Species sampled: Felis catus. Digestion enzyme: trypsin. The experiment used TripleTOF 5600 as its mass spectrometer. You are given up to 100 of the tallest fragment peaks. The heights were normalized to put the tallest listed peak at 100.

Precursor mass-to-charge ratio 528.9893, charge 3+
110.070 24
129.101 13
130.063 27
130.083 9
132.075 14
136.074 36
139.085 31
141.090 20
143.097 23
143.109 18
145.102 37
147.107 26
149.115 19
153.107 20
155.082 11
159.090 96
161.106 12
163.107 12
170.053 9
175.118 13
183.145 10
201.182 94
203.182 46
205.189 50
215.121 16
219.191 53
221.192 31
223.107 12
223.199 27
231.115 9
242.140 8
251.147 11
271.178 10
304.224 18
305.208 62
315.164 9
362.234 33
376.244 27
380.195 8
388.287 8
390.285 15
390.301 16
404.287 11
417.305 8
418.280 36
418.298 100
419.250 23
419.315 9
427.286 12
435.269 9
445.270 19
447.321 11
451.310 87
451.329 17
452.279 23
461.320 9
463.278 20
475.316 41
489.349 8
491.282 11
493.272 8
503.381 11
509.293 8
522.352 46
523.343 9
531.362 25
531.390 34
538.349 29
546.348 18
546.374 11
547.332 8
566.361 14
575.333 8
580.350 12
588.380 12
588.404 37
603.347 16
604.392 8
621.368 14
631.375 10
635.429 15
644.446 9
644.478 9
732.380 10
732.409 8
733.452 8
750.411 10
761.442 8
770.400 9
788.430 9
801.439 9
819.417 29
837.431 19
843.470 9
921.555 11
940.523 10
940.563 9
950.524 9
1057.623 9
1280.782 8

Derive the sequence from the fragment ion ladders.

With m/z 528.9893 and charge 3+, the precursor has a neutral mass of 1583.946 Da.

y ladder, starting at 19.018 for water plus a proton, read from the C-terminus:
y1 451.310: +432.292 = K(+304.21)
y2 522.352: +71.042 = A
y3 635.429: +113.077 = L/I
How far from the last y ion to MH+? 949.52 = a gap, left open

b series read N-terminus first; origin at a proton (1.007):
b1 376.244: +375.237 = A with the terminal +304.21
b2 463.278: +87.034 = S
b4 750.411: +287.133 = a mass that would fit M + R, or T + W
b5 837.431: +87.020 = S
b6 950.524: +113.093 = L/I
From the last b ion to the whole peptide (MH+ - H2O): 616.42 = a gap, left open

These singly charged ions give only part of the sequence: (+304.21)-AS<287.133>SLLAK(+304.21). L is written for L/I.

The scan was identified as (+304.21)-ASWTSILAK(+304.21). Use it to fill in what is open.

WT accounts for the 287.133 gap (calc. 287.127).
The peptide's calculated mass is 1583.950 Da.

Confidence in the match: confident
Annotated peaks: immonium W at 159.090; cleaved tag at 305.208; b1 at 376.244; y5++ at 418.280; b2-H2O at 445.270; y1 at 451.310; b2 at 463.278; y2 at 522.352; a3 at 621.368; y3 at 635.429; b4-H2O at 732.409; b4 at 750.411; b5-H2O at 819.417; b5 at 837.431; b6 at 950.524